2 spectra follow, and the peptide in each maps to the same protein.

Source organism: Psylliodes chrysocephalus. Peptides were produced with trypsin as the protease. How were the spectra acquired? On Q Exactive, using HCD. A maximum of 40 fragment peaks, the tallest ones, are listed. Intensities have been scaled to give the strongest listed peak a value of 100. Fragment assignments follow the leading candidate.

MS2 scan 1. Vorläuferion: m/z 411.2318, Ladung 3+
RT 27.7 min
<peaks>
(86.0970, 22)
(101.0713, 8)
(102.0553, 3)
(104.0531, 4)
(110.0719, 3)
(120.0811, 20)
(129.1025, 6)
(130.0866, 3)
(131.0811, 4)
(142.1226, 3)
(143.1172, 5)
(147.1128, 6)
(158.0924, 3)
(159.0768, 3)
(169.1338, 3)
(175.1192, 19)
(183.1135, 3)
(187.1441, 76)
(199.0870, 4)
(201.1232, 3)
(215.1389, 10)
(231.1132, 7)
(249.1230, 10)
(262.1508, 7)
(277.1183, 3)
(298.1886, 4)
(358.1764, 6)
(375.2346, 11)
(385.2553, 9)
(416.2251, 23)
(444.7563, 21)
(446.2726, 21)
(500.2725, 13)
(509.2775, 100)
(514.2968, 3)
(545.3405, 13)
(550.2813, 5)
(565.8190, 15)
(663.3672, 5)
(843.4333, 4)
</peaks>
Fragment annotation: {"y1": 175.1192, "y3": 385.2553, "y4": 514.2968, "y7²⁺": 444.7563, "y8²⁺": 509.2775, "y9²⁺": 565.8190, "b2": 215.1389, "y1-NH3": 158.0924, "y8-H2O²⁺": 500.2725, "a2": 187.1441, "imm. L/I": 86.0970, "imm. E": 102.0553, "imm. F": 120.0811}
Sequence: TIEAFREPLR
How sure: 99%

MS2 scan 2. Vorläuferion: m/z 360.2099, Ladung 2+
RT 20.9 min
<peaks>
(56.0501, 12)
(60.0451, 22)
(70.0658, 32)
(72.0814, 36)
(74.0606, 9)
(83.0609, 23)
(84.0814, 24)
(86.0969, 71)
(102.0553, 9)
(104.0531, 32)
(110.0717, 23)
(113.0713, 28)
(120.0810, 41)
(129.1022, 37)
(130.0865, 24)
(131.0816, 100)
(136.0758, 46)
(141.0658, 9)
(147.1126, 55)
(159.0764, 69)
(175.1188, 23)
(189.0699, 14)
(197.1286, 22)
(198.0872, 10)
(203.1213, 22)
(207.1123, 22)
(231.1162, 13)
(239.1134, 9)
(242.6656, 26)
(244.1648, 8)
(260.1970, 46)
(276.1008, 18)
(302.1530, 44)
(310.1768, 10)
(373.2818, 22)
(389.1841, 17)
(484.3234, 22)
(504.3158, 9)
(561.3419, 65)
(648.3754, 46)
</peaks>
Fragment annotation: {"y1": 147.1126, "y2": 260.1970, "y3": 373.2818, "y5": 561.3419, "y6": 648.3754, "b2": 159.0764, "y1-H2O": 129.1022, "y1-NH3": 130.0865, "b2-H2O": 141.0658, "b3-H2O": 198.0872, "a2": 131.0816, "int(GM)": 189.0699, "int(SGM)": 276.1008, "int(GML)": 302.1530, "int(SGML)": 389.1841, "imm. S": 60.0451, "imm. K-NH3": 84.0814, "imm. L/I": 86.0969, "imm. M": 104.0531}
Sequence: ASGMLLK
How sure: 99%

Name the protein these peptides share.
Phosphoglycerate kinase (PSYICH_LOCUS11783, A0A9P0D9P9).

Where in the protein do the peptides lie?
ASGMLLK (212-218), TIEAFREPLR (347-356).

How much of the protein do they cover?
Covered: 17 of 444 residues = 4%.